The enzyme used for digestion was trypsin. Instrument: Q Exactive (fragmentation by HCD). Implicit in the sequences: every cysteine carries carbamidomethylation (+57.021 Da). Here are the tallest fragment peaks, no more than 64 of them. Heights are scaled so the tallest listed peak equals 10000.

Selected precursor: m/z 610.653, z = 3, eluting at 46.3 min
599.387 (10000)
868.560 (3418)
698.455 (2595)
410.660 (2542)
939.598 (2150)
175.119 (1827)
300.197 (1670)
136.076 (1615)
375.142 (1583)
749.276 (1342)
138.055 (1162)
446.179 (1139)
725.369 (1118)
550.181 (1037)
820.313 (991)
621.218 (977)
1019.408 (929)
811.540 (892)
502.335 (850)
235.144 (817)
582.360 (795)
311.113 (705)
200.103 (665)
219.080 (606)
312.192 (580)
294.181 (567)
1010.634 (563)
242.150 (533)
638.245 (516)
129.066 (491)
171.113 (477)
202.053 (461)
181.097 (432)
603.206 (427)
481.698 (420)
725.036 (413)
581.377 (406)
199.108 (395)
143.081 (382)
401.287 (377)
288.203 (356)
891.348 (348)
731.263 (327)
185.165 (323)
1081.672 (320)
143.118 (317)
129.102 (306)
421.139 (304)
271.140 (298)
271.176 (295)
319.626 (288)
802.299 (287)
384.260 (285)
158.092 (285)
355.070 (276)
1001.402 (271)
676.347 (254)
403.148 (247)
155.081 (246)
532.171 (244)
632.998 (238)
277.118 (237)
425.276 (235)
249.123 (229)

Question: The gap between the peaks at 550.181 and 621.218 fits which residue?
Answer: With a residue mass of 71.037, alanine (A) matches the gap of 71.037.

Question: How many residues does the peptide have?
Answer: 18 residues long.

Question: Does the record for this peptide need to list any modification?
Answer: Yes, specifically oxidation on M2.

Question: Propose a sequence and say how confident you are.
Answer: {"AM(ox)SDEAQAAAGLVPTLLR": 0.99}

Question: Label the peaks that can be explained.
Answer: 175.12: y1 +R | 288.20: y2 +L | 401.29: y3 +L | 502.34: y4 +T | 599.39: y5 +P | 300.20: y5²⁺ | 698.46: y6 +V | 811.54: y7 +L | 868.56: y8 +G | 939.60: y9 +A | 1010.63: y10 +A | 1081.67: y11 +A | 219.08: b2 +AM(ox) | 421.14: b4 +SD | 550.18: b5 +E | 621.22: b6 +A | 749.28: b7 +Q | 820.31: b8 +A | 891.35: b9 +A | 1019.41: b11 +AG | 158.09: y1-NH3 | 271.18: y2-NH3 | 384.26: y3-NH3 | 581.38: y5-H2O | 582.36: y5-NH3 | 155.08: b2-CH4SO | 532.17: b5-H2O | 603.21: b6-H2O | 731.26: b7-H2O | 802.30: b8-H2O | 1001.40: b11-H2O | 129.07: internal AG | 143.08: internal AA | 143.12: internal GL-CO | 171.11: internal GL | 181.10: internal PT-H2O | 199.11: internal PT | 200.10: internal AQ | 242.15: internal AGL | 271.14: internal AQA | 294.18: internal PTL-H2O | 312.19: internal PTL | 403.15: internal SDEA | 425.28: internal PTLL

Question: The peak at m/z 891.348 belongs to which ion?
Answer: Ion b9 is the peak at m/z 891.348: the first 9 residues (AMSDEAQAA), charge 1+.

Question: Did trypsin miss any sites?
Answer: No missed sites.

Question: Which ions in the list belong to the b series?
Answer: b2, b4, b5, b6, b7, b8, b9 and b11.

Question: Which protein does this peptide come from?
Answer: Cystathionine gamma-synthase (O-succinylhomoserin (Thiol)-lyase) (metB, B6EMM7), residues 345 to 362.